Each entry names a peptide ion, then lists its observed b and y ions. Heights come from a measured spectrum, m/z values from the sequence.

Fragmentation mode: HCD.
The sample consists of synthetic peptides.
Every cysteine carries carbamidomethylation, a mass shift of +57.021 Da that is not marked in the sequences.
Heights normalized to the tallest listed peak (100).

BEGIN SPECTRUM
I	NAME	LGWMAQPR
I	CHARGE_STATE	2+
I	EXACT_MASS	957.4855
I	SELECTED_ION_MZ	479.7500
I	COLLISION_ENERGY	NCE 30
171.113: 9 b(2)
175.119: 5 y(1)
272.172: 21 y(2)
301.658: 1 y(5)^2
357.192: 20 b(3)
394.697: 7 y(6)^2
400.230: 15 y(3)
471.267: 81 y(4)
488.233: 2 b(4)
559.270: 1 b(5)
602.308: 100 y(5)
788.387: 24 y(6)
845.409: 66 y(7)
END SPECTRUM

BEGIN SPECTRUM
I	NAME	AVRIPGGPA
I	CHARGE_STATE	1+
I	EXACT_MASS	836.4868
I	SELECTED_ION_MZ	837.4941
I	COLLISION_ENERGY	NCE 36
171.113: 26 b(2)
187.108: 32 y(2)
244.129: 15 y(3)
327.214: 100 b(3)
398.203: 74 y(5)
440.298: 23 b(4)
END SPECTRUM

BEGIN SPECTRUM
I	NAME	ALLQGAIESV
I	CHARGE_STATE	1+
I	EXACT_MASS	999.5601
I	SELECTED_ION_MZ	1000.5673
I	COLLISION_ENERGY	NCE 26
185.128: 8 b(2)
205.118: 2 y(2)
298.213: 10 b(3)
334.161: 5 y(3)
426.271: 46 b(4)
447.245: 5 y(4)
483.293: 23 b(5)
518.282: 2 y(5)
554.330: 100 b(6)
575.304: 12 y(6)
667.414: 61 b(7)
703.362: 21 y(7)
796.456: 41 b(8)
816.446: 15 y(8)
883.488: 20 b(9)
END SPECTRUM

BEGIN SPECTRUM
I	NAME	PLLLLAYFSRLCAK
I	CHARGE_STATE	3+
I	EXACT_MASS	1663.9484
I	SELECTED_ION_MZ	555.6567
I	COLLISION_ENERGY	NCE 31
147.113: 19 y(1)
211.144: 76 b(2)
324.228: 33 b(3)
437.312: 11 b(4)
522.768: 13 y(8)^2
558.287: 23 y(9)^2
614.829: 53 y(10)^2
671.371: 62 y(11)^2
727.913: 100 y(12)^2
734.398: 19 y(6)
784.455: 27 y(13)^2
881.466: 21 y(7)
1044.530: 18 y(8)
1115.567: 22 y(9)
1228.651: 11 y(10)
END SPECTRUM

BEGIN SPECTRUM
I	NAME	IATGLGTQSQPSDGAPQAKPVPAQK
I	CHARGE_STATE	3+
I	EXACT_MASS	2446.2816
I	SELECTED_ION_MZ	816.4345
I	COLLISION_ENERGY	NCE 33
147.113: 8 y(1)
185.128: 2 b(2)
275.171: 11 y(2)
286.176: 24 b(3)
343.198: 9 b(4)
346.208: 8 y(3)
384.242: 1 y(7)^2
443.261: 100 y(4)
456.282: 2 b(5)
513.303: 1 b(6)
532.317: 28 y(10)^2
542.330: 2 y(5)
567.835: 2 y(11)^2
596.346: 11 y(12)^2
614.351: 2 b(7)
639.382: 45 y(6)
653.859: 4 y(13)^2
697.375: 4 y(14)^2
742.409: 2 b(8)
745.902: 53 y(15)^2
767.477: 12 y(7)
809.931: 2 y(16)^2
838.515: 9 y(8)
853.447: 11 y(17)^2
966.573: 2 y(9)
1003.021: 1 b(21)^2
1063.626: 42 y(10)
1134.663: 3 y(11)
1191.684: 11 y(12)
1306.711: 3 y(13)
1393.743: 4 y(14)
1490.796: 29 y(15)
1705.887: 1 y(17)
END SPECTRUM

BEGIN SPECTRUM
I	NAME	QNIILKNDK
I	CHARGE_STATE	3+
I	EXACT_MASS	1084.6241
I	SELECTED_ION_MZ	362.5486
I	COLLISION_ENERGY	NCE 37
147.113: 60 y(1)
243.109: 13 b(2)
262.140: 42 y(2)
309.184: 9 y(5)^2
356.193: 4 b(3)
376.183: 100 y(3)
504.278: 52 y(4)
617.362: 40 y(5)
730.446: 7 y(6)
END SPECTRUM